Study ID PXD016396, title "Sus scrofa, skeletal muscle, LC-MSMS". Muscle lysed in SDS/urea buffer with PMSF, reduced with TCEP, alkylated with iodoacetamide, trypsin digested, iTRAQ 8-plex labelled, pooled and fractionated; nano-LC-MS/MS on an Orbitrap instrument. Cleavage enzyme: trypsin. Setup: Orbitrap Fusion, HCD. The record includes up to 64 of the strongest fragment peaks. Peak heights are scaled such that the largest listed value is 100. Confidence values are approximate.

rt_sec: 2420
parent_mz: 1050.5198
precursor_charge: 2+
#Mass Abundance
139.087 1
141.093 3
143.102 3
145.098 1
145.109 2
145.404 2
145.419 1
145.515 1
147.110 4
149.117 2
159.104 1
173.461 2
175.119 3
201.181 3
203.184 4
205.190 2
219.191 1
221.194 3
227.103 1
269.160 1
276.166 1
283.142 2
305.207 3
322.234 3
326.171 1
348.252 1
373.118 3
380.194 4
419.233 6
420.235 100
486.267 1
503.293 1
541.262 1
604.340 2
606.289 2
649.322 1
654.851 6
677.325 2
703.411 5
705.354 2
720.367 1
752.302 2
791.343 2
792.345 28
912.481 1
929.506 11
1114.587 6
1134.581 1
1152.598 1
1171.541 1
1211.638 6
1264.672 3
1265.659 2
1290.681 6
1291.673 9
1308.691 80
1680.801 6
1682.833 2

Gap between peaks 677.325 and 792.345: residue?
The gap equals 115.020 and corresponds to aspartate (D), which has a residue mass of 115.027.

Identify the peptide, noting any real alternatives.
[iTRAQ8plex]-DPC[Carbamidomethyl]DPPGQPEVTNITR
Probability correct: 99%

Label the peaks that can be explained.
175.119 [y1], 227.103 [internal PE], 276.166 [y2], 283.142 [internal PGQ], 326.171 [internal PEV], 373.118 [internal PC[Carbamidomethyl]D], 380.194 [internal PPGQ], 420.235 [b1], 486.267 [y4-NH3], 503.293 [y4], 541.262 [internal PEVTN], 604.340 [y5], 606.289 [internal PPGQPE], 649.322 [a3], 654.851 [y12^2+], 677.325 [b3], 703.411 [y6], 792.345 [b4], 912.481 [y8-NH3], 929.506 [y8], 1114.587 [y10], 1171.541 [b8], 1211.638 [y11], 1290.681 [y12-H2O], 1291.673 [y12-NH3], 1308.691 [y12], 1680.801 [y15]

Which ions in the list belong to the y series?
y1, y2, y4, y5, y6, y8, y10, y11, y12 and y15.